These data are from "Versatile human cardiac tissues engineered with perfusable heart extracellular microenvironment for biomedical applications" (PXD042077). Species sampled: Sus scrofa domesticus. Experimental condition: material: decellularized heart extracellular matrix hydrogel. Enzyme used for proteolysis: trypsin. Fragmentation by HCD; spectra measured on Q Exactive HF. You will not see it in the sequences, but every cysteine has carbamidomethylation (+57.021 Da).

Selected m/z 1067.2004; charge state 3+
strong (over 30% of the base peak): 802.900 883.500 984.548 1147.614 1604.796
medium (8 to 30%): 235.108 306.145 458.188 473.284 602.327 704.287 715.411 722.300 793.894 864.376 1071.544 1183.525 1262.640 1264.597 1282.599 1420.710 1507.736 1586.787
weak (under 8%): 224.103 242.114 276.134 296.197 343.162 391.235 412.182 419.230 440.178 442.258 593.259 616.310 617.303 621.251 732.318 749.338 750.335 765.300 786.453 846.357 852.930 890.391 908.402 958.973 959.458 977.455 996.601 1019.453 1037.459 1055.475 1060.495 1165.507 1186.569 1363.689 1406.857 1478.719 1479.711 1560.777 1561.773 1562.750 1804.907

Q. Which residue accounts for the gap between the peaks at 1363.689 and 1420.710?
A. The observed gap, 57.021, agrees with the residue mass of glycine (G), 57.021.

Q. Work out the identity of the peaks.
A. 473.284 y_4+ | 602.327 y_5+ +E | 715.411 y_6+ +L | 786.453 y_7+ +A | 883.500 y_8+ +P | 442.258 y_8++ | 984.548 y_9+ +T | 1147.614 y_10+ +Y | 1262.640 y_11+ +D | 1363.689 y_12+ +T | 1420.710 y_13+ +G | 1507.736 y_14+ +S | 1604.796 y_15+ +P | 802.900 y_15++ | 1804.907 y_17+ +TV | 235.108 b_2+ +SF | 306.145 b_3+ +A | 419.230 b_4+ +I | 750.335 b_7+ +DDT | 908.402 b_9+ +GT | 1055.475 b_10+ +F | 1183.525 b_11+ +Q | 1282.599 b_12+ +V | 1586.787 y_15-H2O+ | 793.894 y_15-H2O++ | 732.318 b_7-H2O+ | 890.391 b_9-H2O+ | 1037.459 b_10-H2O+ | 1264.597 b_12-H2O+ | 1478.719 b_14-H2O+ | 1479.711 b_14-NH3+ | 391.235 a_4+ | 224.103 PSG-H2O internal | 242.114 PSG internal | 276.134 FQ internal | 343.162 PSGT internal | 458.188 PSGTD internal | 621.251 PSGTDY internal

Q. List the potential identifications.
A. SFAIDDTGTFQVITVPSGTDYTPALEGLQR - almost certain, 99%

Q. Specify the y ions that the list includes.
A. y4, y5, y6, y7, y8, y9, y10, y11, y12, y13, y14, y15 and y17.